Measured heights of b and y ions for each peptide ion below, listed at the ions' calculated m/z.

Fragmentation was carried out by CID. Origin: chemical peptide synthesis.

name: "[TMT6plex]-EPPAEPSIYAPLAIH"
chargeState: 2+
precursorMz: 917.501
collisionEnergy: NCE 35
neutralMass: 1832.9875
peaks:
  - mass: 269.161
    int: 4
    ion: "y2"
  - mass: 340.198
    int: 4
    ion: "y3"
  - mass: 359.213
    int: 25
    ion: "b1"
  - mass: 453.282
    int: 1
    ion: "y4"
  - mass: 456.266
    int: 3
    ion: "b2"
  - mass: 550.335
    int: 30
    ion: "y5"
  - mass: 621.372
    int: 7
    ion: "y6"
  - mass: 624.355
    int: 7
    ion: "b4"
  - mass: 738.398
    int: 39
    ion: "y14^2+"
  - mass: 753.398
    int: 52
    ion: "b5"
  - mass: 784.435
    int: 8
    ion: "y7"
  - mass: 850.451
    int: 2
    ion: "b6"
  - mass: 897.519
    int: 2
    ion: "y8"
  - mass: 937.483
    int: 5
    ion: "b7"
  - mass: 1050.567
    int: 22
    ion: "b8"
  - mass: 1081.604
    int: 20
    ion: "y10"
  - mass: 1210.647
    int: 1
    ion: "y11"
  - mass: 1213.630
    int: 26
    ion: "b9"
  - mass: 1281.684
    int: 2
    ion: "y12"
  - mass: 1284.667
    int: 100
    ion: "b10"
  - mass: 1378.737
    int: 2
    ion: "y13"
  - mass: 1381.720
    int: 1
    ion: "b11"
  - mass: 1475.789
    int: 34
    ion: "y14"
  - mass: 1494.804
    int: 7
    ion: "b12"
  - mass: 1565.841
    int: 22
    ion: "b13"
  - mass: 1678.925
    int: 40
    ion: "b14"

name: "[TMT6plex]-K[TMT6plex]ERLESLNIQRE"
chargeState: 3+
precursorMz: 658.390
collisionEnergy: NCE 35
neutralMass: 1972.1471
peaks:
  - mass: 358.739
    int: 9
    ion: "b2^2+"
  - mass: 432.220
    int: 5
    ion: "y3"
  - mass: 436.790
    int: 18
    ion: "b3^2+"
  - mass: 493.332
    int: 14
    ion: "b4^2+"
  - mass: 545.304
    int: 9
    ion: "y4"
  - mass: 551.299
    int: 5
    ion: "y9^2+"
  - mass: 557.853
    int: 59
    ion: "b5^2+"
  - mass: 587.428
    int: 27
    ion: "b1"
  - mass: 601.369
    int: 36
    ion: "b6^2+"
  - mass: 629.349
    int: 55
    ion: "y10^2+"
  - mass: 714.932
    int: 100
    ion: "b8^2+"
  - mass: 716.471
    int: 27
    ion: "b2"
  - mass: 771.474
    int: 45
    ion: "b9^2+"
  - mass: 772.431
    int: 18
    ion: "y6"
  - mass: 835.504
    int: 91
    ion: "b10^2+"
  - mass: 859.463
    int: 45
    ion: "y7"
  - mass: 872.572
    int: 18
    ion: "b3"
  - mass: 988.506
    int: 9
    ion: "y8"
  - mass: 1101.590
    int: 14
    ion: "y9"

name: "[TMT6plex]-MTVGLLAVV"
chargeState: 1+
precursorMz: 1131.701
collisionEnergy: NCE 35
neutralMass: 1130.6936
peaks:
  - mass: 361.211
    int: 2
    ion: "b1"
  - mass: 462.258
    int: 6
    ion: "b2"
  - mass: 561.327
    int: 10
    ion: "b3"
  - mass: 618.348
    int: 18
    ion: "b4"
  - mass: 731.432
    int: 43
    ion: "b5"
  - mass: 844.516
    int: 70
    ion: "b6"
  - mass: 915.553
    int: 94
    ion: "b7"
  - mass: 1014.622
    int: 100
    ion: "b8"

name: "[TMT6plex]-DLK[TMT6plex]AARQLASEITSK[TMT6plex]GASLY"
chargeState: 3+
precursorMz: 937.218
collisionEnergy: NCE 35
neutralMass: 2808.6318
peaks:
  - mass: 345.197
    int: 18
    ion: "b1"
  - mass: 458.281
    int: 3
    ion: "b2"
  - mass: 479.310
    int: 3
    ion: "b5^2+"
  - mass: 528.300
    int: 3
    ion: "y8^2+"
  - mass: 557.361
    int: 21
    ion: "b6^2+"
  - mass: 584.842
    int: 3
    ion: "y9^2+"
  - mass: 621.390
    int: 5
    ion: "b7^2+"
  - mass: 649.364
    int: 18
    ion: "y10^2+"
  - mass: 677.932
    int: 18
    ion: "b8^2+"
  - mass: 692.880
    int: 5
    ion: "y11^2+"
  - mass: 713.451
    int: 23
    ion: "b9^2+"
  - mass: 728.398
    int: 8
    ion: "y12^2+"
  - mass: 756.967
    int: 23
    ion: "b10^2+"
  - mass: 784.940
    int: 5
    ion: "y13^2+"
  - mass: 815.539
    int: 13
    ion: "b3"
  - mass: 821.488
    int: 100
    ion: "b11^2+"
  - mass: 848.970
    int: 8
    ion: "y14^2+"
  - mass: 867.514
    int: 100
    ion: "y6"
  - mass: 878.030
    int: 51
    ion: "b12^2+"
  - mass: 886.576
    int: 15
    ion: "b4"
  - mass: 927.020
    int: 8
    ion: "y15^2+"
  - mass: 928.554
    int: 5
    ion: "b13^2+"
  - mass: 954.546
    int: 21
    ion: "y7"
  - mass: 957.613
    int: 8
    ion: "b5"
  - mass: 962.539
    int: 10
    ion: "y16^2+"
  - mass: 972.070
    int: 10
    ion: "b14^2+"
  - mass: 998.057
    int: 8
    ion: "y17^2+"
  - mass: 1055.593
    int: 38
    ion: "y8"
  - mass: 1113.714
    int: 5
    ion: "b6"
  - mass: 1150.699
    int: 15
    ion: "b15^2+"
  - mass: 1168.677
    int: 33
    ion: "y9"
  - mass: 1176.686
    int: 13
    ion: "y18^2+"
  - mass: 1179.210
    int: 10
    ion: "b16^2+"
  - mass: 1214.728
    int: 10
    ion: "b17^2+"
  - mass: 1233.228
    int: 41
    ion: "y19^2+"
  - mass: 1241.773
    int: 5
    ion: "b7"
  - mass: 1258.244
    int: 5
    ion: "b18^2+"
  - mass: 1297.720
    int: 13
    ion: "y10"
  - mass: 1354.857
    int: 5
    ion: "b8"
  - mass: 1384.752
    int: 13
    ion: "y11"
  - mass: 1425.894
    int: 5
    ion: "b9"
  - mass: 1455.789
    int: 10
    ion: "y12"
  - mass: 1568.873
    int: 5
    ion: "y13"
  - mass: 1641.969
    int: 3
    ion: "b11"
  - mass: 1696.932
    int: 5
    ion: "y14"
  - mass: 1755.053
    int: 5
    ion: "b12"

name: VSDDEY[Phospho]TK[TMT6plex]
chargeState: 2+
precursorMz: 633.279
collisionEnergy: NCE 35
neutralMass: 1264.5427
peaks:
  - mass: 187.108
    int: 3
    ion: "b2"
  - mass: 302.135
    int: 2
    ion: "b3"
  - mass: 376.276
    int: 63
    ion: "y1"
  - mass: 417.162
    int: 19
    ion: "b4"
  - mass: 425.201
    int: 13
    ion: "y4^2+"
  - mass: 477.323
    int: 100
    ion: "y2"
  - mass: 482.715
    int: 16
    ion: "y5^2+"
  - mass: 540.228
    int: 42
    ion: "y6^2+"
  - mass: 546.204
    int: 31
    ion: "b5"
  - mass: 583.744
    int: 82
    ion: "y7^2+"
  - mass: 720.353
    int: 70
    ion: "y3"
  - mass: 789.234
    int: 26
    ion: "b6"
  - mass: 849.396
    int: 18
    ion: "y4"
  - mass: 890.282
    int: 10
    ion: "b7"
  - mass: 964.423
    int: 20
    ion: "y5"
  - mass: 1079.450
    int: 7
    ion: "y6"

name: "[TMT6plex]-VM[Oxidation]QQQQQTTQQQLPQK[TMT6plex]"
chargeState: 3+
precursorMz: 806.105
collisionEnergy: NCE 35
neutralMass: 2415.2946
peaks:
  - mass: 376.276
    int: 5
    ion: "y1"
  - mass: 600.351
    int: 10
    ion: "y8^2+"
  - mass: 601.387
    int: 100
    ion: "y3"
  - mass: 650.875
    int: 5
    ion: "y9^2+"
  - mass: 714.471
    int: 25
    ion: "y4"
  - mass: 778.933
    int: 25
    ion: "y11^2+"
  - mass: 842.530
    int: 10
    ion: "y5"

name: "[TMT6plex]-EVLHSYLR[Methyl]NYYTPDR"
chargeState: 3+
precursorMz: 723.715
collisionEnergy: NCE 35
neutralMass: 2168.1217
peaks:
  - mass: 354.716
    int: 5
    ion: "b4^2+"
  - mass: 359.213
    int: 6
    ion: "b1"
  - mass: 387.199
    int: 2
    ion: "y3"
  - mass: 398.232
    int: 6
    ion: "b5^2+"
  - mass: 458.281
    int: 7
    ion: "b2"
  - mass: 479.763
    int: 4
    ion: "b6^2+"
  - mass: 488.246
    int: 2
    ion: "y4"
  - mass: 536.305
    int: 4
    ion: "b7^2+"
  - mass: 549.770
    int: 1
    ion: "y8^2+"
  - mass: 571.365
    int: 11
    ion: "b3"
  - mass: 606.312
    int: 3
    ion: "y9^2+"
  - mass: 621.364
    int: 4
    ion: "b8^2+"
  - mass: 651.310
    int: 4
    ion: "y5"
  - mass: 678.385
    int: 5
    ion: "b9^2+"
  - mass: 687.844
    int: 3
    ion: "y10^2+"
  - mass: 708.424
    int: 16
    ion: "b4"
  - mass: 731.360
    int: 2
    ion: "y11^2+"
  - mass: 759.917
    int: 6
    ion: "b10^2+"
  - mass: 795.456
    int: 3
    ion: "b5"
  - mass: 799.889
    int: 5
    ion: "y12^2+"
  - mass: 814.373
    int: 5
    ion: "y6"
  - mass: 841.449
    int: 16
    ion: "b11^2+"
  - mass: 856.431
    int: 8
    ion: "y13^2+"
  - mass: 891.972
    int: 11
    ion: "b12^2+"
  - mass: 905.965
    int: 13
    ion: "y14^2+"
  - mass: 928.416
    int: 9
    ion: "y7"
  - mass: 940.499
    int: 2
    ion: "b13^2+"
  - mass: 958.520
    int: 2
    ion: "b6"
  - mass: 998.012
    int: 100
    ion: "b14^2+"
  - mass: 1071.604
    int: 3
    ion: "b7"

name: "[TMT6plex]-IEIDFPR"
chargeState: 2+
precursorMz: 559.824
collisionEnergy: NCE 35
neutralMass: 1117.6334
peaks:
  - mass: 175.119
    int: 4
    ion: "y1"
  - mass: 272.172
    int: 2
    ion: "y2"
  - mass: 343.254
    int: 4
    ion: "b1"
  - mass: 419.240
    int: 77
    ion: "y3"
  - mass: 472.297
    int: 8
    ion: "b2"
  - mass: 534.267
    int: 1
    ion: "y4"
  - mass: 585.381
    int: 2
    ion: "b3"
  - mass: 647.351
    int: 4
    ion: "y5"
  - mass: 700.408
    int: 100
    ion: "b4"
  - mass: 776.394
    int: 5
    ion: "y6"
  - mass: 847.476
    int: 8
    ion: "b5"
  - mass: 944.529
    int: 1
    ion: "b6"

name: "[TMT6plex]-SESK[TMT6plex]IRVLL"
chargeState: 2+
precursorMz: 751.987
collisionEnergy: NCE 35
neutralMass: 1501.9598
peaks:
  - mass: 317.202
    int: 6
    ion: "b1"
  - mass: 445.771
    int: 3
    ion: "b4^2+"
  - mass: 446.245
    int: 20
    ion: "b2"
  - mass: 485.852
    int: 2
    ion: "y6^2+"
  - mass: 500.355
    int: 7
    ion: "y4"
  - mass: 502.313
    int: 5
    ion: "b5^2+"
  - mass: 529.368
    int: 35
    ion: "y7^2+"
  - mass: 533.277
    int: 2
    ion: "b3"
  - mass: 580.364
    int: 36
    ion: "b6^2+"
  - mass: 593.890
    int: 4
    ion: "y8^2+"
  - mass: 613.440
    int: 8
    ion: "y5"
  - mass: 629.898
    int: 40
    ion: "b7^2+"
  - mass: 686.440
    int: 100
    ion: "b8^2+"
  - mass: 890.535
    int: 9
    ion: "b4"
  - mass: 970.697
    int: 4
    ion: "y6"
  - mass: 1003.619
    int: 6
    ion: "b5"
  - mass: 1057.729
    int: 26
    ion: "y7"
  - mass: 1186.772
    int: 8
    ion: "y8"